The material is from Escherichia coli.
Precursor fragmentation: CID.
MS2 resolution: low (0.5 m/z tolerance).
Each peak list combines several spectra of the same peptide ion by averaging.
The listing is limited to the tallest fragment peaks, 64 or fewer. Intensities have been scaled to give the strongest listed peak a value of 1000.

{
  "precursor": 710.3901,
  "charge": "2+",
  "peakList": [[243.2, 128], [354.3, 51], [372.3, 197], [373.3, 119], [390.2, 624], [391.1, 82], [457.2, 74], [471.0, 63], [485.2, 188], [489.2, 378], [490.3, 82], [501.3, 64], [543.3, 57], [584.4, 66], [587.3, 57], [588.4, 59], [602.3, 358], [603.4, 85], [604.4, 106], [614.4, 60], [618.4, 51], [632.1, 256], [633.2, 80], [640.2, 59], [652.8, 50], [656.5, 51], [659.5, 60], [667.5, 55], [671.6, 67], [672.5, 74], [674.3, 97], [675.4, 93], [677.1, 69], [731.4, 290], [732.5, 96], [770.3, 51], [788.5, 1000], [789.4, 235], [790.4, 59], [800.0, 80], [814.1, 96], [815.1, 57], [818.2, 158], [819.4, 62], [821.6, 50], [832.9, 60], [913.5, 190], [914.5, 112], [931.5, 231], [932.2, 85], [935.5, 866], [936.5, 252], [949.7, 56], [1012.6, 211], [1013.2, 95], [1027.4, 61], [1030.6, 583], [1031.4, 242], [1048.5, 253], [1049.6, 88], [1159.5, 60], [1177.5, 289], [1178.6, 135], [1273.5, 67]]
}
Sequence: LEELFVSLVNEK (prob. 0.99)
Formula: C65H106N14O21
Calculated monoisotopic mass: 1418.7657 Da
Backbone bonds with an ion: 9 of 11
Protein match: Uncharacterized ABC transporter ATP-binding protein YadG (yadG, P36879)
Position in protein: 292-303
Annotation: y7 at 788.5; y8 at 935.5; y3 at 390.2; b9 at 1030.6; y4 at 489.2; y5 at 602.3; b6 at 731.4; y10 at 1177.5; y9 at 1048.5; y8 M+1 at 936.5; b9 M+1 at 1031.4; y7 M+1 at 789.4; b8 at 931.5; b9-H2O at 1012.6; b3 at 372.3; b8-H2O at 913.5; b4 at 485.2; y10 M+1 at 1178.6; b2 at 243.2; b8-H2O M+1 at 914.5; a5 at 604.4; b6 M+1 at 732.5; y9 M+1 at 1049.6; y5 M+1 at 603.4; y3 M+1 at 391.1; y4 M+1 at 490.3; a4 at 457.2; b11 at 1273.5; y5-H2O at 584.4; b5-H2O at 614.4